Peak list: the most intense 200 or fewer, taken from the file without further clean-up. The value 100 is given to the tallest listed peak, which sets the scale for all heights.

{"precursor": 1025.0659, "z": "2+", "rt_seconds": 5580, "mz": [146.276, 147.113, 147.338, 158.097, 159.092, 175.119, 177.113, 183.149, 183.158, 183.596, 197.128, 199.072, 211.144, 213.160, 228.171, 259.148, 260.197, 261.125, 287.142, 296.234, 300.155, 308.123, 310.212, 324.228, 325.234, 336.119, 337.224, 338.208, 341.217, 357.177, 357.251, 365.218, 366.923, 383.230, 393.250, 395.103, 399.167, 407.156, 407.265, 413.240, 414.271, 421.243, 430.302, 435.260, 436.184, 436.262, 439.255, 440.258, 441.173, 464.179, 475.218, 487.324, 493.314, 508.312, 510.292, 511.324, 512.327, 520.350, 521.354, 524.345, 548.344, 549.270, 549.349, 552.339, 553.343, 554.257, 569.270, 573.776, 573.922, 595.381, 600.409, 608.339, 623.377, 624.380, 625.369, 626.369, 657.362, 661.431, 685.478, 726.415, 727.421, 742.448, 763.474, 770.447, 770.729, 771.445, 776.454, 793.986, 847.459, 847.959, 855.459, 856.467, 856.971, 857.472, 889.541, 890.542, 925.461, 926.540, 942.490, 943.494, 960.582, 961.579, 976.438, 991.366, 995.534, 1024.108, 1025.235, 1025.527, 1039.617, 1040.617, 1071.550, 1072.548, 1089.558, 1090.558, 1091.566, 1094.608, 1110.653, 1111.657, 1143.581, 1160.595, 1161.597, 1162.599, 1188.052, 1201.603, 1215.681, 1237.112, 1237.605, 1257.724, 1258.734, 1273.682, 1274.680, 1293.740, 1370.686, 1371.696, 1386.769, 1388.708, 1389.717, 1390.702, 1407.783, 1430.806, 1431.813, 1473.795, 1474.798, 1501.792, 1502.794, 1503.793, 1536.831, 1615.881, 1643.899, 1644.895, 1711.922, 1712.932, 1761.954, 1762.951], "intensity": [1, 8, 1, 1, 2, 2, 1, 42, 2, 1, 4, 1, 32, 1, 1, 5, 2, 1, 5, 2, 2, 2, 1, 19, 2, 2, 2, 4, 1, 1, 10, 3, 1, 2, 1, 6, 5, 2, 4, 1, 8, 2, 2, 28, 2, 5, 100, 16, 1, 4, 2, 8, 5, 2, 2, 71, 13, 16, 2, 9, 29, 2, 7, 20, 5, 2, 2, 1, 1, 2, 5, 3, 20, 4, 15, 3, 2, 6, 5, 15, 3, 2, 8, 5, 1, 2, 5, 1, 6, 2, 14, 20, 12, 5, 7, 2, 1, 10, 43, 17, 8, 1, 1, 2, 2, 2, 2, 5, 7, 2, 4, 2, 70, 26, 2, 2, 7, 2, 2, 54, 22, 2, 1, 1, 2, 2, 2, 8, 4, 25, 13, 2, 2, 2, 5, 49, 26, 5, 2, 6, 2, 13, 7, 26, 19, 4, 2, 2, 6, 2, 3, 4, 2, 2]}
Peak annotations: 147.113 is y1 +K, 260.197 is y2 +L, 357.251 is y3 +P, 414.271 is y4 +G, 511.324 is y5 +P, 625.369 is y6 +N, 726.415 is y7 +T, 855.459 is y8 +E, 942.490 is y9 +S, 1089.558 is y10 +F, 1160.595 is y11 +A, 1273.682 is y12 +L, 1388.708 is y13 +D, 1501.792 is y14 +L, 1711.922 is y16 +PL, 856.467 is y16(2+), 338.208 is b3 +[Gln->pyro-Glu]-QLI, 435.260 is b4 +P, 548.344 is b5 +L, 661.431 is b6 +L, 776.454 is b7 +D, 889.541 is b8 +L, 960.582 is b9 +A, 608.339 is y6-NH3, 925.461 is y9-NH3, 1071.550 is y10-H2O, 1370.686 is y13-H2O, 847.459 is y16-H2O(2+), 197.128 is a2, 310.212 is a3, 407.265 is a4, 520.350 is a5, 183.149 is internal-IP-CO, 211.144 is internal-IP, 300.155 is internal-DLA, 324.228 is internal-LIP, 365.218 is internal-PGPL, 413.240 is internal-LDLA, 439.255 is internal-PLLD, 552.339 is internal-PLLDL, 623.377 is internal-PLLDLA, 325.234 is internal-LIP+i, 436.262 is b4+i, 440.258 is internal-PLLD+i, 512.327 is y5+i, 521.354 is a5+i, 549.349 is b5+i, 553.343 is internal-PLLDL+i, 624.380 is internal-PLLDLA+i, 626.369 is y6+i, 727.421 is y7+i, 847.959 is y16-H2O(2+)+i, 856.971 is y16(2+)+i, 857.472 is y16(2+)+2i, 890.542 is b8+i, 943.494 is y9+i, 961.579 is b9+i, 1072.548 is y10-H2O+i, 1090.558 is y10+i, 1091.566 is y10+2i, 1161.597 is y11+i, 1162.599 is y11+2i, 1274.680 is y12+i, 1371.696 is y13-H2O+i, 1389.717 is y13+i, 1502.794 is y14+i, 1503.793 is y14+2i, 1712.932 is y16+i
Candidates:
#1 [Gln->pyro-Glu]-QLIPLLDLAFSETNPGPLK, confident
Elemental formula: C96H153N21O28
Theoretical neutral mass: 2048.1194 Da
Explained intensity: 80%
Backbone bonds with an ion: 16 of 18
Protein: 4-hydroxy-tetrahydrodipicolinate synthase (dapA4, Q0K061)
Protein positions: 243-261
Precursor neutral mass: 2048.117 Da
Order not fixed by the main ion series: Q1-I3

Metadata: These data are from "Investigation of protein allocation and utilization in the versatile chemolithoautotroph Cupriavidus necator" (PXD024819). The sample was taken from Cupriavidus necator H16. Sample conditions: strain: H16 (DSM 428); genome: GCA_000009285.2; material: whole cells; setting: chemostat steady state; medium: minimal medium, ammonium limitation (fructose carbon source); dilution rate: 0.25 per hour. Enzymatic digestion was performed using trypsin. How were the spectra acquired? On Q Exactive HF, using HCD.